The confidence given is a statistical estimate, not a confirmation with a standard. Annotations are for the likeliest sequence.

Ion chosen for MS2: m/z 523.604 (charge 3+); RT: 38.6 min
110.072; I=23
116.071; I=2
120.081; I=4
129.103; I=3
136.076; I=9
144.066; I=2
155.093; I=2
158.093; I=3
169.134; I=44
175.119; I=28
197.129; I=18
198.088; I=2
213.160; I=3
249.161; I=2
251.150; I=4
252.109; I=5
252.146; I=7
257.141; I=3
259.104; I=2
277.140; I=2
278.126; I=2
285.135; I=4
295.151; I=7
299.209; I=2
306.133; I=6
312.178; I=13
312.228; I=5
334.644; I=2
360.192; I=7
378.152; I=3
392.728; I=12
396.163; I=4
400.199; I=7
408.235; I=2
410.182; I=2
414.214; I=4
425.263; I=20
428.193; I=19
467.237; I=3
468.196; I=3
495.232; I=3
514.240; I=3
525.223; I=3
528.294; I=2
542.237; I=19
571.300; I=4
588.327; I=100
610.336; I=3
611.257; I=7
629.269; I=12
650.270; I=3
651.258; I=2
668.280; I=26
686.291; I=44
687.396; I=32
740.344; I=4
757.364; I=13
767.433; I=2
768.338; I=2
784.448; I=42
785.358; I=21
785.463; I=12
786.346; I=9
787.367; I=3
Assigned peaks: 175.119: y_1 +R, 312.178: y_2 +H, 425.263: y_3 +L, 588.327: y_4 +Y, 687.396: y_5 +V, 784.448: y_6 +P, 392.728: y_6++, 144.066: b_1 +(ac)-T, 428.193: b_3 +FH, 542.237: b_4 +N, 629.269: b_5 +S, 686.291: b_6 +G, 785.358: b_7 +V, 158.093: y_1-NH3, 295.151: y_2-NH3, 408.235: y_3-NH3, 410.182: b_3-H2O, 611.257: b_5-H2O, 306.133: b_5-H2O++, 668.280: b_6-H2O, 334.644: b_6-H2O++, 768.338: b_7-NH3, 116.071: a_1, 400.199: a_3, 514.240: a_4, 757.364: a_7, 169.134: int VP-CO, 197.129: int VP, 251.150: int LH, 252.109: int HN, 257.141: int FH-CO, 259.104: int NSG, 285.135: int FH, 360.192: int PVY, 396.163: int HNSG, 414.214: int YLH, 610.336: int PVYLH, 110.072: imm H, 120.081: imm F, 136.076: imm Y
Peptide: (ac)-TFHNSGVPVYLHR
P(correct): 0.99
Elemental formula: C72H105N21O19; Theoretical neutral mass: 1567.7896 Da; Intensity explained: 87%; Bond coverage: 11 of 12; Taxon: Homo sapiens; Measured neutral mass: 1567.790 Da

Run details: Organism: Homo sapiens. Peptide fragmentation: HCD.